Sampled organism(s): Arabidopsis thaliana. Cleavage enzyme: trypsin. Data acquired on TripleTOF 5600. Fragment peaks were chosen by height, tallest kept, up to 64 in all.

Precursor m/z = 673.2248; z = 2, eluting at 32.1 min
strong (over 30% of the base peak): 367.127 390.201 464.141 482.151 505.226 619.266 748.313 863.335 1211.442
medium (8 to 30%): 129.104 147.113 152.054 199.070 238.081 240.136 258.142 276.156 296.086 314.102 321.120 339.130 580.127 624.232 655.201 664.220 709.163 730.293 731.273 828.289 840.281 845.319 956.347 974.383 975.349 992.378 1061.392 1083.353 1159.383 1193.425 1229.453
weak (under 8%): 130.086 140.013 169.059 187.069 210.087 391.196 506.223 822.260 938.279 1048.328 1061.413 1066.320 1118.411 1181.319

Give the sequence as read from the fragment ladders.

For the precursor at m/z 673.2248 in charge state 2+, the neutral mass is 1344.435 Da.

The y series goes from the C-terminus, and its starting value is water plus a proton (19.018):
y1 147.113: +128.095 = K
y2 276.156: +129.043 = E
y3 390.201: +114.045 = N
y4 505.226: +115.025 = D
y5 619.266: +114.040 = N
y6 748.313: +129.047 = E
y7 863.335: +115.022 = D
y8 992.378: +129.043 = E
y9 1159.383: +167.005 = S(+79.97)
Final y -> MH+: 186.06 = a gap that could be W, or A + D, or E + G

Putting the steps together: [186.06]S(ph)EDENDNEK. This is not a full sequence.

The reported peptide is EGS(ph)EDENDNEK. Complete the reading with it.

186.06: EG, 186.064 by calculation
The whole peptide comes to 1344.435 Da, against 1344.435 measured.

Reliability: confident, 99%
Annotated peaks: {"y1": 147.113, "y2": 276.156, "y3": 390.201, "y4": 505.226, "y5": 619.266, "y6": 748.313, "y7": 863.335, "y8": 992.378, "y9": 1159.383, "b2": 187.069, "y1-H2O": 129.104, "y1-NH3": 130.086, "y2-H2O": 258.142, "y6-H2O": 730.293, "y6-NH3": 731.273, "y7-H2O": 845.319, "y8-H2O": 974.383, "y8-NH3": 975.349, "y9-H3PO4": 1061.392, "y10-H3PO4": 1118.411, "b2-H2O": 169.059, "b5-H2O": 580.127, "b6-H2O": 709.163, "b10-H2O": 1181.319, "prec-H3PO4^2+": 624.232, "prec-H2O^2+": 664.220}